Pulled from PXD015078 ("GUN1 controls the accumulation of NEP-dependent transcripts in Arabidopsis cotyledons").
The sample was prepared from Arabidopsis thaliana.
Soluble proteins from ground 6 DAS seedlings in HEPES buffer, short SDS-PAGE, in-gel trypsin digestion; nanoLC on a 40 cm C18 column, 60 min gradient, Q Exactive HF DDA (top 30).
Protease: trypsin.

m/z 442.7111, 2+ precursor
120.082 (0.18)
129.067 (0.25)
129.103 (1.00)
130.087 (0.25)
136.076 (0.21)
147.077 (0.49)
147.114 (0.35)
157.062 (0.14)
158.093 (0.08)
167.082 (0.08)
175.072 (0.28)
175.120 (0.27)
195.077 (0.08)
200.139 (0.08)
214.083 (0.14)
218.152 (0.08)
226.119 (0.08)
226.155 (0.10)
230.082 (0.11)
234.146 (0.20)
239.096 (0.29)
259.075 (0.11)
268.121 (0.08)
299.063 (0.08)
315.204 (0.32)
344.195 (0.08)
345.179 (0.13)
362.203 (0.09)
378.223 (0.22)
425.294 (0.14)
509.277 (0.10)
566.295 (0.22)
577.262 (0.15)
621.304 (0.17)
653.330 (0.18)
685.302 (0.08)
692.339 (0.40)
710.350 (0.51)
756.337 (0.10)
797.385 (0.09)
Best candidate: SSGSGFQSK
Estimated probability: 99%
PTMs: none
Matched intensity: 60%
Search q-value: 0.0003
Peak labels:
120.082 (0.18) imm. F
129.067 (0.25) n/a
129.103 (1.00) y1-H2O
130.087 (0.25) y1-NH3
136.076 (0.21) n/a
147.077 (0.49) a2
147.114 (0.35) y1
157.062 (0.14) b2-H2O
158.093 (0.08) n/a
167.082 (0.08) n/a
175.072 (0.28) b2
175.120 (0.27) n/a
195.077 (0.08) n/a
200.139 (0.08) n/a
214.083 (0.14) b3-H2O
218.152 (0.08) n/a
226.119 (0.08) n/a
226.155 (0.10) n/a
230.082 (0.11) n/a
234.146 (0.20) y2
239.096 (0.29) n/a
259.075 (0.11) n/a
268.121 (0.08) n/a
299.063 (0.08) n/a
315.204 (0.32) n/a
344.195 (0.08) y3-H2O
345.179 (0.13) y3-NH3
362.203 (0.09) y3
378.223 (0.22) n/a
425.294 (0.14) n/a
509.277 (0.10) y4
566.295 (0.22) y5
577.262 (0.15) n/a
621.304 (0.17) n/a
653.330 (0.18) y6
685.302 (0.08) n/a
692.339 (0.40) y7-H2O
710.350 (0.51) y7
756.337 (0.10) n/a
797.385 (0.09) y8